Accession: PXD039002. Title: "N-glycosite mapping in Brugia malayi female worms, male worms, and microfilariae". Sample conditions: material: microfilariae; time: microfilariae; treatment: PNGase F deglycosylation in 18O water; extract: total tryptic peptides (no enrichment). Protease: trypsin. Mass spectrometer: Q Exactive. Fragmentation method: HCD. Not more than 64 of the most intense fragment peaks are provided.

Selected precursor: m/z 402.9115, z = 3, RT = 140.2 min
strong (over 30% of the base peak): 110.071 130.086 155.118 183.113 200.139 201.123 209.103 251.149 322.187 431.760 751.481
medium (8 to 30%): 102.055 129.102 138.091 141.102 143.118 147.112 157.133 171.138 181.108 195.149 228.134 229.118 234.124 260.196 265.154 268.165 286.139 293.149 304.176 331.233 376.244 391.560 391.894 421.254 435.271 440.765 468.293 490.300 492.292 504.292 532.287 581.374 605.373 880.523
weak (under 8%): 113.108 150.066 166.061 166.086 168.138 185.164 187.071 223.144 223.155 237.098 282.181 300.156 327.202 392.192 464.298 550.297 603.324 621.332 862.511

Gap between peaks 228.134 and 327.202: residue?
The step is 99.068; valine (V) has residue mass 99.068 and matches it.

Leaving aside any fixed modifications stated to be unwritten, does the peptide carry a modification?
No modifications to list.

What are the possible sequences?
  NLVEGILHAIK: 99%

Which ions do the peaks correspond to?
immonium E: 102.06
immonium H: 110.07
y1-18: 129.10
y1-17: 130.09
y1: 147.11
HA-28 internal: 181.11
EG internal: 187.07
a2: 200.14
VE-28 internal: 201.12
HA internal: 209.10
LH-28 internal: 223.16
b2: 228.13
VE internal: 229.12
LH internal: 251.15
y2: 260.20
VEG internal: 286.14
EGI internal: 300.16
LHA internal: 322.19
b3: 327.20
y3: 331.23
y7(2+): 376.24
GILH internal: 421.25
y8-18(2+): 431.76
ILHA internal: 435.27
y8(2+): 440.77
y4: 468.29
y9(2+): 490.30
y5: 581.37
y7: 751.48
y8-18: 862.51
y8: 880.52